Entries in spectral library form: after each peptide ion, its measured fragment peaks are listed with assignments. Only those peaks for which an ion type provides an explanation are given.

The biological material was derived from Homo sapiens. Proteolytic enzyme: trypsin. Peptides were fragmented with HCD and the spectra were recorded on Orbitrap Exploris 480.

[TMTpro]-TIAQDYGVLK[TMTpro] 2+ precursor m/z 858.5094
```
136.08 (29.6) "imm Y"
305.21 (72.9) "whole tag"
378.27 (20.4) "a1"
406.26 (100.0) "b1"
451.32 (87.8) "y1"
491.35 (13.3) "a2"
501.34 (13.6) "b2-H2O"
519.35 (56.3) "b2"
564.40 (65.9) "y2"
590.38 (56.5) "b3"
663.48 (20.6) "y3"
718.44 (24.2) "b4"
720.49 (38.3) "y4"
833.47 (91.4) "b5"
883.56 (42.5) "y5"
968.53 (13.1) "a6"
996.53 (20.1) "b6"
998.59 (24.4) "y6"
1053.55 (45.0) "b7"
1124.63 (14.1) "a8"
1126.64 (10.4) "y7"
1152.62 (27.0) "b8"
1265.70 (8.7) "b9"
```
Confidence: very high, 99%